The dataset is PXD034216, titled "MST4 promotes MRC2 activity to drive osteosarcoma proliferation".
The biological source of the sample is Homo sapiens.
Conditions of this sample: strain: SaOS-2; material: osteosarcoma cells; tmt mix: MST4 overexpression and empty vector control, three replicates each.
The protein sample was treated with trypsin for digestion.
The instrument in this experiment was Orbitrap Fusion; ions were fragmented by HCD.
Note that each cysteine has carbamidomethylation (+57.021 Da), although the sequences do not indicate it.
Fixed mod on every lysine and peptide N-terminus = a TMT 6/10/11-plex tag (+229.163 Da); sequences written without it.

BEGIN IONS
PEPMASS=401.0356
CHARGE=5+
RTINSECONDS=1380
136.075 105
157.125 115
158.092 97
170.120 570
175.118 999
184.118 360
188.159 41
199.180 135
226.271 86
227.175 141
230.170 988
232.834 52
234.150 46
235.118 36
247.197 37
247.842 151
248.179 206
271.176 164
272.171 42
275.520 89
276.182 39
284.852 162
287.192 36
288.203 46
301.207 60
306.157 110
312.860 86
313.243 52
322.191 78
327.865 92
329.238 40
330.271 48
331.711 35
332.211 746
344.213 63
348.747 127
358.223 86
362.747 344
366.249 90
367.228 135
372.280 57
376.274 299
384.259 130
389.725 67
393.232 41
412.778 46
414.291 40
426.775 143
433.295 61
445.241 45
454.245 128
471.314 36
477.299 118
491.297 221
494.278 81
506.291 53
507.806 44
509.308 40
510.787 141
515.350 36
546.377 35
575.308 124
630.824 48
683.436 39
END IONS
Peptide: HKQELEDMRK (confidence 0.99)
Theoretical neutral mass: 2000.1446 Da | Error: -1.5 ppm | Matched intensity: 45% | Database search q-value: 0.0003 | Protein: Coiled-coil domain-containing protein 91 (CCDC91, Q7Z6B0) | Species: Homo sapiens | Precursor neutral mass: 2000.142 Da | Residues whose order the peaks leave open: M8-R9
Peak identities: b1++ at 184.12, cleaved tag at 230.17, b3+++ at 284.85, b4+++ at 327.87, y3++ at 332.21, b2++ at 362.75, b1 at 367.23, y1 at 376.27, y4++ at 389.73, b3++ at 426.78, y5-H2O++ at 445.24, y5++ at 454.25, b4++ at 491.30, y6++ at 510.79, y2-NH3 at 515.35, y7++ at 575.31, y8-NH3++ at 630.82